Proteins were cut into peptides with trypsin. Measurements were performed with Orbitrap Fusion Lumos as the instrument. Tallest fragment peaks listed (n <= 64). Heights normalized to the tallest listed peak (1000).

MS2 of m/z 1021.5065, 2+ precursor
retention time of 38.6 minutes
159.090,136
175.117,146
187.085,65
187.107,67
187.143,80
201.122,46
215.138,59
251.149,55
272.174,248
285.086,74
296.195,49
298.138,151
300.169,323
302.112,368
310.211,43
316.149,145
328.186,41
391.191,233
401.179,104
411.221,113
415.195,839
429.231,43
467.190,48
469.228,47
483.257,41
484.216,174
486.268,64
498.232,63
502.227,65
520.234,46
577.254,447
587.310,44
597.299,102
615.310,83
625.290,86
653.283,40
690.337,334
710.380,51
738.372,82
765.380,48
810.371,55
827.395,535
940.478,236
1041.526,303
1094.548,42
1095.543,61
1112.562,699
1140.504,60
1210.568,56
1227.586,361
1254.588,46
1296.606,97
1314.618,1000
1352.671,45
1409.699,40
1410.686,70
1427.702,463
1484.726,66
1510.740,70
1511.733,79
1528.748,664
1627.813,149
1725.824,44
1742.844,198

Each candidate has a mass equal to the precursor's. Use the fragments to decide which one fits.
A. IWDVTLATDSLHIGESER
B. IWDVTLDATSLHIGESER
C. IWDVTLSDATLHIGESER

Chosen: C (IWDVTLSDATLHIGESER). For the b and y ions, the match counts are 16 for A, 16 for B and 19 for C.

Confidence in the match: firm
Ion assignments:
* 175.117 = y1
* 391.191 = y3
* 520.234 = y4
* 577.254 = y5
* 690.337 = y6
* 827.395 = y7
* 940.478 = y8
* 1041.526 = y9
* 1112.562 = y10
* 1227.586 = y11
* 1314.618 = y12
* 1427.702 = y13
* 1528.748 = y14
* 1627.813 = y15
* 1742.844 = y16
* 300.169 = b2
* 415.195 = b3
* 615.310 = b5
* 1352.671 = b12
* 502.227 = y4-H2O
* 810.371 = y7-NH3
* 1094.548 = y10-H2O
* 1095.543 = y10-NH3
* 1210.568 = y11-NH3
* 1296.606 = y12-H2O
* 1409.699 = y13-H2O
* 1410.686 = y13-NH3
* 1510.740 = y14-H2O
* 1511.733 = y14-NH3
* 1725.824 = y16-NH3
* 597.299 = b5-H2O
* 710.380 = b6-H2O
* 272.174 = a2
* 587.310 = a5
* 187.143 = TL-CO internal
* 201.122 = VT internal
* 215.138 = TL internal
* 251.149 = LH internal
* 298.138 = DVT-H2O internal
* 302.112 = WD internal
* 316.149 = DVT internal
* 401.179 = WDV internal
* 429.231 = DVTL internal
* 159.090 = immonium W